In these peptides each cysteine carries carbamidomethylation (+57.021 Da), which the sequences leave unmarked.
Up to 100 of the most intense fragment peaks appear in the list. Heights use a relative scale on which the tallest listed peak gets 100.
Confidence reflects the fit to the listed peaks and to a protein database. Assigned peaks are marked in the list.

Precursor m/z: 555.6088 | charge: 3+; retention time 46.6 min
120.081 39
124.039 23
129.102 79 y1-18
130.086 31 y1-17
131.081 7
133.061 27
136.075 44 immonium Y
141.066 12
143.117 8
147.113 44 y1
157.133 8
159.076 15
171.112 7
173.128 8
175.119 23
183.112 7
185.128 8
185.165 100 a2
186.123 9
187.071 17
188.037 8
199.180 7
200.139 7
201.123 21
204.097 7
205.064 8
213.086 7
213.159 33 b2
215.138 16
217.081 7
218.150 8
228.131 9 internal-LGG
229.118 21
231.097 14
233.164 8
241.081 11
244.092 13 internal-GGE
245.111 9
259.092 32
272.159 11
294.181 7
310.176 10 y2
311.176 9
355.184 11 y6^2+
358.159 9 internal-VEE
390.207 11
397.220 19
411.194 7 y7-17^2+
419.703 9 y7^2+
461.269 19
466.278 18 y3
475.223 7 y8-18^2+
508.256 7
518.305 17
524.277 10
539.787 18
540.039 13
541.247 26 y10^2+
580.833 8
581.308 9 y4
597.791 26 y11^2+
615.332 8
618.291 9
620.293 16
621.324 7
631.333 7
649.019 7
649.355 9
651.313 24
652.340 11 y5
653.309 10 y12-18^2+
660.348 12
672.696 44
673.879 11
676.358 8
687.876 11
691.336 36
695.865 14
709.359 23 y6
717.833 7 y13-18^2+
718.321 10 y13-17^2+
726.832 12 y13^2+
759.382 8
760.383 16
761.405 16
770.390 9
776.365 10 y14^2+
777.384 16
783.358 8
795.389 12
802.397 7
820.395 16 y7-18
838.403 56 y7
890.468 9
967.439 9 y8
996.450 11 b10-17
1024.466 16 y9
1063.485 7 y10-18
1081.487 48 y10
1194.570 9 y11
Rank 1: IVEELGGEQ[Deamidated]GADRYK
Estimated confidence: 99%
Could also be: none
PTMs: deamidation on Q9
Bond coverage: 13 of 14
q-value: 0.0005

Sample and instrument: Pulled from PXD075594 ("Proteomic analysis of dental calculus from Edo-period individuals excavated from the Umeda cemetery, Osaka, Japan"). Recorded for this sample: organism: Homo sapiens; material: dental calculus (archaeological). The enzyme used for digestion was trypsin. Peptides were fragmented with HCD and the spectra were recorded on Q Exactive Plus.